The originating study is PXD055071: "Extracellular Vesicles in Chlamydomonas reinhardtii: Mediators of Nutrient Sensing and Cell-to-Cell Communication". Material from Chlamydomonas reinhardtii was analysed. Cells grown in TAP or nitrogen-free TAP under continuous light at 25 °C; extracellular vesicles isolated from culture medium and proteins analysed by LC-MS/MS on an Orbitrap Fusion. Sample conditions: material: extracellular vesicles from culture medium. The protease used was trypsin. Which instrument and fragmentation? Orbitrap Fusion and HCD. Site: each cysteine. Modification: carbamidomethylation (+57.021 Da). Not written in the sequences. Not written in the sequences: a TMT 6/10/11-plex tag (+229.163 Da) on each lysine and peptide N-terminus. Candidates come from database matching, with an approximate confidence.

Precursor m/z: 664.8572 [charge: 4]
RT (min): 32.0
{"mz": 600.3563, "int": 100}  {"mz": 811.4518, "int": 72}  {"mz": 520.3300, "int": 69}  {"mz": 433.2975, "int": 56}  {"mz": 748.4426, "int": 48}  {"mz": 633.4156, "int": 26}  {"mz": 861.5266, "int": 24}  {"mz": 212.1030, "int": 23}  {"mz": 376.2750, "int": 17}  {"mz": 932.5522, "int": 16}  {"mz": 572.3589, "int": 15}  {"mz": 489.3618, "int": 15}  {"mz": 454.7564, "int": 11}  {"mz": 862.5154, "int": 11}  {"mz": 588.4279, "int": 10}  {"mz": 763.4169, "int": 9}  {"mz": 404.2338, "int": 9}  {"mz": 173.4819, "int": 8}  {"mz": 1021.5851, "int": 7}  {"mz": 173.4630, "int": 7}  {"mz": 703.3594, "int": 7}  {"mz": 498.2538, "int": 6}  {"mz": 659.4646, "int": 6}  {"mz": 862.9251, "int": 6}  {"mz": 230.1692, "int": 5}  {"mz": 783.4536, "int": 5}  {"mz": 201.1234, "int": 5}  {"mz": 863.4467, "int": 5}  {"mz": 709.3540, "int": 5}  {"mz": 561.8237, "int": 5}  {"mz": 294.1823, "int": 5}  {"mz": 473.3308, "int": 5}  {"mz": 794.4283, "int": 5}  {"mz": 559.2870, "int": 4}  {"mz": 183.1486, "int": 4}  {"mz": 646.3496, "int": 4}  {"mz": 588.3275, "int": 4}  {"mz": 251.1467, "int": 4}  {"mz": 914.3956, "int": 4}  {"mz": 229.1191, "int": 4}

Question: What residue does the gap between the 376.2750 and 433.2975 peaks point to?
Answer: Gap 57.0225: glycine (G), residue mass 57.0215.

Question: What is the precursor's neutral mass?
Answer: By the relation M = (m/z − 1.00728) × 4, M is 2655.400 Da.

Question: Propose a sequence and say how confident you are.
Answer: SSPVPNPLTADACNAALDLSGK
How sure: 0.99

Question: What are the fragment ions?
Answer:
- internal LS, 201.1234
- internal PN, 212.1030
- internal LD, 229.1191
- cleaved tag, 230.1692
- internal PVP, 294.1823
- y1, 376.2750
- b2, 404.2338
- y2, 433.2975
- internal PLTAD, 498.2538
- y3, 520.3300
- a4, 572.3589
- b4, 600.3563
- y4, 633.4156
- y5, 748.4426
- a6, 783.4536
- b6-NH3, 794.4283
- b6, 811.4518
- y6, 861.5266
- y7, 932.5522
- b8, 1021.5851

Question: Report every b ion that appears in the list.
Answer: b2, b4, b6 and b8.

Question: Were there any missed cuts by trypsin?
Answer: Missed cleavages: none.